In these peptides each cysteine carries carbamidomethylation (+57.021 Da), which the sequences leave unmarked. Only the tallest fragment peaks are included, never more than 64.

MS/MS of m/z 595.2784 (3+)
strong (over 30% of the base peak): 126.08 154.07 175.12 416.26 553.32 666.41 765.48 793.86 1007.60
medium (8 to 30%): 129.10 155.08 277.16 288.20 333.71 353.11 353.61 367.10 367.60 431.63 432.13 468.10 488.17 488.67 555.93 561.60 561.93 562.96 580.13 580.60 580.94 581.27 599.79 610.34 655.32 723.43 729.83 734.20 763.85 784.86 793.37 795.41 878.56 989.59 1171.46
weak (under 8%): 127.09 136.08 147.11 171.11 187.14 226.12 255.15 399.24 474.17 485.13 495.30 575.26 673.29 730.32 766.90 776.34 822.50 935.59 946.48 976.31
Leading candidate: TPGAMEHELVLHQLR and an iron(III) ion in place of three protons (+52.911 Da), position not fixed by the fragments 0.90
Measured neutral mass: 1782.813 Da
What each peak is: [(175.12, "y1"), (288.20, "y2"), (416.26, "y3"), (553.32, "y4"), (277.16, "y4 2+"), (666.41, "y5"), (333.71, "y5 2+"), (765.48, "y6"), (878.56, "y7"), (1007.60, "y8"), (561.60, "y14 3+"), (399.24, "y3-NH3"), (989.59, "y8-H2O"), (495.30, "y8-H2O 2+"), (171.11, "a2"), (127.09, "int PG-CO"), (155.08, "int PG"), (226.12, "int PGA")]

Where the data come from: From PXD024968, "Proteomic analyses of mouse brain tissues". Organism(s): Mus musculus. Enzyme: trypsin. The mass spectrometer used was Q Exactive HF, with HCD as the fragmentation method.